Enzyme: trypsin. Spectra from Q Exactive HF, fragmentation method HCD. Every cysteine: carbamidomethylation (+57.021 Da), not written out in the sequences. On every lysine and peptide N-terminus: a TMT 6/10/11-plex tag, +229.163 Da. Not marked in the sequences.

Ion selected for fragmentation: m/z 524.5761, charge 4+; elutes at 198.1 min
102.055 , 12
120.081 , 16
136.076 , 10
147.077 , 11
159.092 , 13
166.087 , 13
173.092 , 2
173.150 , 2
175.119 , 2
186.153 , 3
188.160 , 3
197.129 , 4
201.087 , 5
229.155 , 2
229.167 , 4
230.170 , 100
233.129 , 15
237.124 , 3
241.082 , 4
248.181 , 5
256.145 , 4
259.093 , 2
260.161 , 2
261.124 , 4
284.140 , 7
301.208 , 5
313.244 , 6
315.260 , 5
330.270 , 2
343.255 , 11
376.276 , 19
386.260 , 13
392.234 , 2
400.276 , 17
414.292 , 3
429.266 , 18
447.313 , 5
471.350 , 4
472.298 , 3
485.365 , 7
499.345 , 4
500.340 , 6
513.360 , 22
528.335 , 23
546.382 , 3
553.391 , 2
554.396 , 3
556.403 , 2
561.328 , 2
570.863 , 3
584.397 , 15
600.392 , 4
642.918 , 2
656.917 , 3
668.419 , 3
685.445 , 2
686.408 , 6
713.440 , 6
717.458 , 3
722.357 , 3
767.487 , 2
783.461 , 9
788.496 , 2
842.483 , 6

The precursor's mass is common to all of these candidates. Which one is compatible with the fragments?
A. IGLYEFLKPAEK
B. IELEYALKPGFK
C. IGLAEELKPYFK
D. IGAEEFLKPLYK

C; IGLAEELKPYFK. The matched b and y ions number 4 for A, 3 for B, 12 for C and 3 for D.

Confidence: 0.99
Fragment matches: 230.17 cleaved tag; 513.36 b(3); 376.28 y(1); 400.28 b(2); 120.08 imm F; 584.40 b(4); 102.06 imm E; 343.26 b(1); 136.08 imm Y; 783.46 y(4); 485.37 a(3); 713.44 b(5); 842.48 b(6); 686.41 y(3); 315.26 a(1); 600.39 internal ELK; 570.86 y(5)++; 656.92 b(8)++; 392.23 y(4)++; 556.40 a(4); 685.45 a(5)